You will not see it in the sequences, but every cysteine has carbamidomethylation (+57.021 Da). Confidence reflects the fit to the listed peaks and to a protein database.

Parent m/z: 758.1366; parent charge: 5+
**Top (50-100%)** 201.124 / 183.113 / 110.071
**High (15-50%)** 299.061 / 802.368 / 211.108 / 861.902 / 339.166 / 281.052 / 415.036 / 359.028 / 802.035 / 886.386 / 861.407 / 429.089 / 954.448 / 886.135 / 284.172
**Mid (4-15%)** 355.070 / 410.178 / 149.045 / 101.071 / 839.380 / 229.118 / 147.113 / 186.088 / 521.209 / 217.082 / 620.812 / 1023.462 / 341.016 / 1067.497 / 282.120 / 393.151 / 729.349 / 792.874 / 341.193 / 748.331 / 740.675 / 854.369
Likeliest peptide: EVQGSHQGQ[Deamidated]TDSQGQSSHWHQTDRQGQSSQQGHK (long shot, 20%) or EVQGSHQGQTDSQ[Deamidated]GQSSHWHQTDRQGQSSQQGHK (long shot, 20%) or EVQGSHQGQTDSQGQ[Deamidated]SSHWHQTDRQGQSSQQGHK (long shot, 20%) or EVQGSHQ[Deamidated]GQTDSQGQSSHWHQTDRQGQSSQQGHK (long shot, 10%)
These differ only in where the modification sits.
Precursor neutral mass: 3785.647 Da
Marked peaks for the leading candidate:
m/z 201.124: a2
m/z 110.071: imm. H
m/z 802.368: y21+++ M+1
m/z 211.108: b2-H2O
m/z 861.902: y15++ M+1
m/z 339.166: b3-H2O
m/z 802.035: y21+++
m/z 861.407: y15++
m/z 954.448: y16++
m/z 284.172: y2
m/z 410.178: QGSH internal
m/z 101.071: imm. Q
m/z 229.118: b2
m/z 147.113: y1
m/z 186.088: QG internal
m/z 217.082: TD internal
m/z 620.812: y11++
m/z 282.120: GSH internal
m/z 792.874: y14++
m/z 341.193: y3
m/z 748.331: b7-H2O

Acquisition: The analysed material came from Mus musculus. Conditions of this sample: material: stomach. The digest was prepared with trypsin. Which instrument? LTQ Orbitrap Velos.